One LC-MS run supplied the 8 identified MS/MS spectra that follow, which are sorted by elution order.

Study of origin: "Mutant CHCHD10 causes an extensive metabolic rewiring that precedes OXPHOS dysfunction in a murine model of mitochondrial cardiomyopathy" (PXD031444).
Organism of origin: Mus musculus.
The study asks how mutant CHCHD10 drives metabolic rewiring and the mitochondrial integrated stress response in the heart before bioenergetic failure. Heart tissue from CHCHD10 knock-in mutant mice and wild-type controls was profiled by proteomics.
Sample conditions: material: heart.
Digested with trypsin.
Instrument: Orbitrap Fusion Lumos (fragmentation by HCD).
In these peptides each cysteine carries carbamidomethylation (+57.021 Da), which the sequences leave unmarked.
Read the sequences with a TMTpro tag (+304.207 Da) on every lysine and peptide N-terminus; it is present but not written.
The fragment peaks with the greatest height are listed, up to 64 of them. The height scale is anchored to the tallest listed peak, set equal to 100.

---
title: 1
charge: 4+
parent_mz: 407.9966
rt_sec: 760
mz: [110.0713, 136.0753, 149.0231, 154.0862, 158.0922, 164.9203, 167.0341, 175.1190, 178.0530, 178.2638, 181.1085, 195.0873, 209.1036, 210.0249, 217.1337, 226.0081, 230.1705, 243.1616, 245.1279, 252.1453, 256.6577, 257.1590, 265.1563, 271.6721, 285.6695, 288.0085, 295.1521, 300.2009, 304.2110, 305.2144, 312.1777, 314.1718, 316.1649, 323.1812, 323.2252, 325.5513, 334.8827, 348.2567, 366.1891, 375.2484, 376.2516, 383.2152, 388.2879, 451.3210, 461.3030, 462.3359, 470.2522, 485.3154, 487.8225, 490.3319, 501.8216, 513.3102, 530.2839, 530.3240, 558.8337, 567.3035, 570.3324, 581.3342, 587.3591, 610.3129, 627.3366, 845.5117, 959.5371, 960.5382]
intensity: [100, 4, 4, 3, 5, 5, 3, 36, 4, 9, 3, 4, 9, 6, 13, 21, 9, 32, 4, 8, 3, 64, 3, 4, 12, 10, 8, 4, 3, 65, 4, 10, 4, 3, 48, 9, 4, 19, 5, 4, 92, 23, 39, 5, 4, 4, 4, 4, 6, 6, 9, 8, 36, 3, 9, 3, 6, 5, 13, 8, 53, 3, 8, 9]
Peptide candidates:
1) AHGKPFAHR: 0.99
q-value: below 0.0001 | Protein's organism: Mus musculus | Order not fixed by the main ion series: none
Fragment matches: imm(H) at 110.0713, y1-NH3 at 158.0922, y1 at 175.1190, internal-AH-CO at 181.1085, internal-HG at 195.0873, internal-AH at 209.1036, internal-PF-CO at 217.1337, internal-PF at 245.1279, b2²⁺ at 257.1590, b3²⁺ at 285.6695, y2-NH3 at 295.1521, cleaved tag at 305.2144, y2 at 312.1777, y5²⁺ at 314.1718, internal-PFA at 316.1649, b4³⁺ at 334.8827, a1 at 348.2567, y3-NH3 at 366.1891, b1 at 376.2516, y3 at 383.2152, internal-GK-CO at 462.3359, a2 at 485.3154, internal-GK at 490.3319, b4²⁺ at 501.8216, b2 at 513.3102, y4 at 530.2839, y6²⁺ at 530.3240, y7²⁺ at 558.8337, b3 at 570.3324, y5-NH3 at 610.3129, y5 at 627.3366

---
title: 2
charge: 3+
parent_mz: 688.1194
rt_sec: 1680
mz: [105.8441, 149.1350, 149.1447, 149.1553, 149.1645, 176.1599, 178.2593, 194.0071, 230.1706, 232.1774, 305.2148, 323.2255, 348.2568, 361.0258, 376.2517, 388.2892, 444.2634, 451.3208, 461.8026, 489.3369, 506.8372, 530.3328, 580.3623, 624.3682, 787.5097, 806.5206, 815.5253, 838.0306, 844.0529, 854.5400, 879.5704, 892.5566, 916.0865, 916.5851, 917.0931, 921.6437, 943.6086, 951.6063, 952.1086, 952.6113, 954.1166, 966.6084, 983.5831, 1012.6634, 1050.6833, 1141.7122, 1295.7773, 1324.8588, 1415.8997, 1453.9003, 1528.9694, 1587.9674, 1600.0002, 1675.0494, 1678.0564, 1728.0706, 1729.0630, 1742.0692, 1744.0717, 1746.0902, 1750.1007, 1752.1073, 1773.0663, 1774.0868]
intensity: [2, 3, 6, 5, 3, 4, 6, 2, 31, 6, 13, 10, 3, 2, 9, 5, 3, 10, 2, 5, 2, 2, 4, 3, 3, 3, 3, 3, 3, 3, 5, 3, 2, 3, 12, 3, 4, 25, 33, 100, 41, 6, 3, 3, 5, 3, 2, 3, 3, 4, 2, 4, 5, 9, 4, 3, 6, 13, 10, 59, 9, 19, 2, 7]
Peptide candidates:
1) ALKEKEK: 0.90
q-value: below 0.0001 | Order not fixed by the main ion series: none
Fragment matches: cleaved tag at 305.2148, a1 at 348.2568, b1 at 376.2517, y1 at 451.3208, b2 at 489.3369, y3²⁺ at 506.8372, y2 at 580.3623, y5²⁺ at 787.5097, b6²⁺ at 806.5206, y6²⁺ at 844.0529, b3 at 921.6437, y3 at 1012.6634, b4 at 1050.6833, y4 at 1141.7122

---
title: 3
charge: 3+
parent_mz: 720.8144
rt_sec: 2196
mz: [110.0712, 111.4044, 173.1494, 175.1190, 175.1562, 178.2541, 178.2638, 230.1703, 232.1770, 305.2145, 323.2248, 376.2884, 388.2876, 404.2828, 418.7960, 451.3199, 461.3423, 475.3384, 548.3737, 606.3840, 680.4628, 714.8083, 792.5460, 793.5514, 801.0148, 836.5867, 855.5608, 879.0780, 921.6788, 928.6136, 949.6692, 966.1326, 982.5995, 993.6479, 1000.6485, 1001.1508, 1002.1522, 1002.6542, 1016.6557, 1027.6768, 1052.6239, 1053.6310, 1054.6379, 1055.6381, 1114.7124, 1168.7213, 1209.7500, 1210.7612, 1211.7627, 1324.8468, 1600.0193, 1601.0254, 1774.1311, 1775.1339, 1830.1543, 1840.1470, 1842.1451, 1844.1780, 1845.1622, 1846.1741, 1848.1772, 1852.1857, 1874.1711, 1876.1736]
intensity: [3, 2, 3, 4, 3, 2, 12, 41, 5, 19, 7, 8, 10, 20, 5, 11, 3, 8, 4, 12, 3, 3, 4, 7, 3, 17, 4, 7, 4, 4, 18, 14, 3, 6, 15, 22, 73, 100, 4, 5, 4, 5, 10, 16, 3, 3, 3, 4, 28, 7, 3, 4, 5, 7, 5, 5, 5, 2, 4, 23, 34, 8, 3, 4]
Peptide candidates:
1) VKLPSGSKK: 0.99
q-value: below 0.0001 | Order not fixed by the main ion series: G6-K8
Fragment matches: cleaved tag at 305.2145, a1 at 376.2884, b1 at 404.2828, b2²⁺ at 418.7960, y1 at 451.3199, b3²⁺ at 475.3384, y6²⁺ at 606.3840, precursor-H2O³⁺ at 714.8083, b2 at 836.5867, b8²⁺ at 855.5608, y8²⁺ at 879.0780, a3 at 921.6788, b3 at 949.6692, y4 at 1027.6768, y5 at 1114.7124, y6 at 1211.7627, y7 at 1324.8468

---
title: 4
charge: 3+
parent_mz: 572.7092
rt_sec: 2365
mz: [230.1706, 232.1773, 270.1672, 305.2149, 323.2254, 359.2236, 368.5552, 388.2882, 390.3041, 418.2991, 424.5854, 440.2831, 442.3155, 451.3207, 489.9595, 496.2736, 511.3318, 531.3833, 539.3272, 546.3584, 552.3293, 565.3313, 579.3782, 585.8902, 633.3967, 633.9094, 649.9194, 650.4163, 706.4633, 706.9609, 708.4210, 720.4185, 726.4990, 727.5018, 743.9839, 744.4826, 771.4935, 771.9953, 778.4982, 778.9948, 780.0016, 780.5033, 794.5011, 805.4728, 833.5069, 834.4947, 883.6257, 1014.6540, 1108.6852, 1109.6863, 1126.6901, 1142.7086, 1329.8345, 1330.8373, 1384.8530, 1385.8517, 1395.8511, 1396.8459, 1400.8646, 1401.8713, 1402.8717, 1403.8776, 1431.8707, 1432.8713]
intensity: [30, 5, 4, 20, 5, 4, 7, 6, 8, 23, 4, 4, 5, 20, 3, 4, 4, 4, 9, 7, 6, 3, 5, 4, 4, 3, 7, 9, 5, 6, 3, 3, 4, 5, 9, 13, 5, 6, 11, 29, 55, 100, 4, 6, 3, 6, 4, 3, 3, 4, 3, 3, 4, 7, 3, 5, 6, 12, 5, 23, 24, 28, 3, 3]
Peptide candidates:
1) LQSSLKK: 0.90
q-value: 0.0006 | Protein's organism: Mus musculus | Order not fixed by the main ion series: none
Fragment matches: cleaved tag at 305.2149, a1 at 390.3041, b1 at 418.2991, y2²⁺ at 442.3155, y1 at 451.3207, b2 at 546.3584, y5²⁺ at 585.8902, b3 at 633.3967, y6²⁺ at 649.9194, y6²⁺+i at 650.4163, b4 at 720.4185, b5 at 833.5069, y2 at 883.6257

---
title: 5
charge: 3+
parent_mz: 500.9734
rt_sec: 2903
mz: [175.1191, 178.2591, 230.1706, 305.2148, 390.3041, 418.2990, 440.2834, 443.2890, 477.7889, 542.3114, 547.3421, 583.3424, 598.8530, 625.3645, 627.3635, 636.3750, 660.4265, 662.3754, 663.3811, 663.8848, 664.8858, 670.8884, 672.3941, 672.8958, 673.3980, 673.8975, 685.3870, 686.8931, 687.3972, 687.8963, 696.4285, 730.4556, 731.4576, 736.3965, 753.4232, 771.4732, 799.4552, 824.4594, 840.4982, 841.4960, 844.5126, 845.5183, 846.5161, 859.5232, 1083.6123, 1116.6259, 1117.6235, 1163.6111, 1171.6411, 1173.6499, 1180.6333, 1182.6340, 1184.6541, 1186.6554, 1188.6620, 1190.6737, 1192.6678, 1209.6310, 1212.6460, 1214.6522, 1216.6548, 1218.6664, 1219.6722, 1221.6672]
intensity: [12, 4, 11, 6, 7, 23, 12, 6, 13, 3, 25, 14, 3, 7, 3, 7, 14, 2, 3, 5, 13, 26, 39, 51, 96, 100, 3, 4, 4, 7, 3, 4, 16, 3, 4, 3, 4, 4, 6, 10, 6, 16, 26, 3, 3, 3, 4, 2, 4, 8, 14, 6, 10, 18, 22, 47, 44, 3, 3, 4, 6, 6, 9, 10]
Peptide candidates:
1) IELSKM(ox)R: 0.90
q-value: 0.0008 | Protein's organism: Mus musculus | Order not fixed by the main ion series: S4-M6
Fragment matches: y1 at 175.1191, cleaved tag at 305.2148, a1 at 390.3041, b1 at 418.2990, y5²⁺ at 477.7889, y6²⁺ at 542.3114, b2 at 547.3421, b3 at 660.4265, y4-NH3 at 824.4594, y4 at 841.4960, y6 at 1083.6123

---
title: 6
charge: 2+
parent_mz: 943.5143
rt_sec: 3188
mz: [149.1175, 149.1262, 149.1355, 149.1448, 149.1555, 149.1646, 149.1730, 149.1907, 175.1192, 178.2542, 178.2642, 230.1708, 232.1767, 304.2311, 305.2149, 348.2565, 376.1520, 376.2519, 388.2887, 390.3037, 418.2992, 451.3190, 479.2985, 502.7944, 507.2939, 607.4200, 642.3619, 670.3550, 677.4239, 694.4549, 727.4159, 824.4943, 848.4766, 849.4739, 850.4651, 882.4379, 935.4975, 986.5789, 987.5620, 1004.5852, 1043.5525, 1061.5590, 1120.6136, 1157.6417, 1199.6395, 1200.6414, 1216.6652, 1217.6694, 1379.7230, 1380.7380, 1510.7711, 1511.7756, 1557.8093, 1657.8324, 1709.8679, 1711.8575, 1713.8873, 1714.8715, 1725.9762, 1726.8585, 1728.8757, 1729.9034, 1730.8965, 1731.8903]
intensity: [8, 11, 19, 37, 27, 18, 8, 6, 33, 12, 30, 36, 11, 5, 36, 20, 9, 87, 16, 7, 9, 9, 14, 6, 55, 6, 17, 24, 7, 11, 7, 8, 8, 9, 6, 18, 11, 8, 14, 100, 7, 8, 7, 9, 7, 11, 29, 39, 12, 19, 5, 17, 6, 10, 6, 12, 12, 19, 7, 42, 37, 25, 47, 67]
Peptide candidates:
1) AMYPDYFSKR: 0.99
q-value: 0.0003 | Protein's organism: Mus musculus | Order not fixed by the main ion series: P4-D5, Y6-F7
Fragment matches: y1 at 175.1192, cleaved tag at 305.2149, a1 at 348.2565, internal-YPD at 376.1520, b1 at 376.2519, a2 at 479.2985, y5²⁺ at 502.7944, b2 at 507.2939, y2 at 607.4200, a3 at 642.3619, b3 at 670.3550, y3-NH3 at 677.4239, y3 at 694.4549, y4-NH3 at 824.4943, b5 at 882.4379, y5-H2O at 986.5789, y5-NH3 at 987.5620, y5 at 1004.5852, y7-NH3 at 1199.6395, y7 at 1216.6652, y7+i at 1217.6694, y8 at 1379.7230, y8+i at 1380.7380, y9 at 1510.7711

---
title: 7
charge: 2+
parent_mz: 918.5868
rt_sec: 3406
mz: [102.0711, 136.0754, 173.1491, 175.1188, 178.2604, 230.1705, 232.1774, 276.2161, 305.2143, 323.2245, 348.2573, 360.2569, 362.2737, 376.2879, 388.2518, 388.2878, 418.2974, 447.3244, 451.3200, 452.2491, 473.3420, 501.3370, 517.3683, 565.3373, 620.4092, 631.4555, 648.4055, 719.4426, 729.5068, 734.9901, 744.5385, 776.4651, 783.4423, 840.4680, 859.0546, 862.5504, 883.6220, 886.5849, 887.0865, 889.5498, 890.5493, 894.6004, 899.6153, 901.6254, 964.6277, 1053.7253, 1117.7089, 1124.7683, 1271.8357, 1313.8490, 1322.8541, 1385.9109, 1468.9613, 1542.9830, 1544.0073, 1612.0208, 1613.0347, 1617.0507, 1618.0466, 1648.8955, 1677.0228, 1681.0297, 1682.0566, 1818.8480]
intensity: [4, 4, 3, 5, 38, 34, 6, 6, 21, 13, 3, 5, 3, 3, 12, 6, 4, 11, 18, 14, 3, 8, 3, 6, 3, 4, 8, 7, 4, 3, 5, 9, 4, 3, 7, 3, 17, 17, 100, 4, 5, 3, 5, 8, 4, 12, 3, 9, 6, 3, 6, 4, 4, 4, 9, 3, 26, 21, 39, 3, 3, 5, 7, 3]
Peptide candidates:
1) M(ox)IFAGIKK: 0.90
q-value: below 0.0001 | Order not fixed by the main ion series: none
Fragment matches: cleaved tag at 305.2143, y1 at 451.3200, b1 at 452.2491, b2-CH4SO at 501.3370, b2 at 565.3373, b3-CH4SO at 648.4055, b4-CH4SO at 719.4426, b5-CH4SO at 776.4651, b4 at 783.4423, b5 at 840.4680, y2 at 883.6220, precursor-CH4SO²⁺ at 886.5849, b6-CH4SO at 889.5498, b6-CH4SO+i at 890.5493, y4 at 1053.7253, y5 at 1124.7683, y6 at 1271.8357

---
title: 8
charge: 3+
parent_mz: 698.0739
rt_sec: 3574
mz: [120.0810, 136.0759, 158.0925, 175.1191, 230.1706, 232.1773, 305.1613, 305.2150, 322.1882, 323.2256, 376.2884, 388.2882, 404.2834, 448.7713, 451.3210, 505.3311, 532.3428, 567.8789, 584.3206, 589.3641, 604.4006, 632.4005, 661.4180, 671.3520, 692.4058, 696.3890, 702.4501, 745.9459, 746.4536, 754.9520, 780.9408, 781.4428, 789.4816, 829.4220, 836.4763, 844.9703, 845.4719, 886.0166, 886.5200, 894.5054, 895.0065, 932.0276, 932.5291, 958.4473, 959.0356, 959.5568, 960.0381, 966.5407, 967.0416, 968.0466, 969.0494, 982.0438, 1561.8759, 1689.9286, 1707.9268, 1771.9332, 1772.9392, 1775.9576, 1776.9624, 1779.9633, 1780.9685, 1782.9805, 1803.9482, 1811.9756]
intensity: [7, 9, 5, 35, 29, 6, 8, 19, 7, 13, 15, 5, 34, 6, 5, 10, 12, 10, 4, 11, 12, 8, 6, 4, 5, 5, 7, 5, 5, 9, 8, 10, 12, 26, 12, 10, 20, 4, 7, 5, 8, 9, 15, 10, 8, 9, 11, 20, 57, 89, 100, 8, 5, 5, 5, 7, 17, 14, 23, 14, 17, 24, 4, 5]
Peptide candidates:
1) VQGLKEGTSYVFR: 0.99
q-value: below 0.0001 | Protein's organism: Mus musculus | Order not fixed by the main ion series: G7-T8
Fragment matches: imm(F) at 120.0810, imm(Y) at 136.0759, y1-NH3 at 158.0925, y1 at 175.1191, y2-NH3 at 305.1613, cleaved tag at 305.2150, y2 at 322.1882, a1 at 376.2884, b1 at 404.2834, b2 at 532.3428, b5²⁺ at 567.8789, y4 at 584.3206, b3 at 589.3641, b6²⁺ at 632.4005, y5 at 671.3520, precursor-NH3³⁺ at 692.4058, b4 at 702.4501, b9-H2O²⁺ at 745.9459, b9-H2O²⁺+i at 746.4536, b9²⁺ at 754.9520, y11²⁺ at 780.9408, y11²⁺+i at 781.4428, y7 at 829.4220, b10²⁺ at 836.4763, y12²⁺ at 844.9703, y12²⁺+i at 845.4719, b11²⁺ at 886.0166, b11²⁺+i at 886.5200, b12²⁺ at 959.5568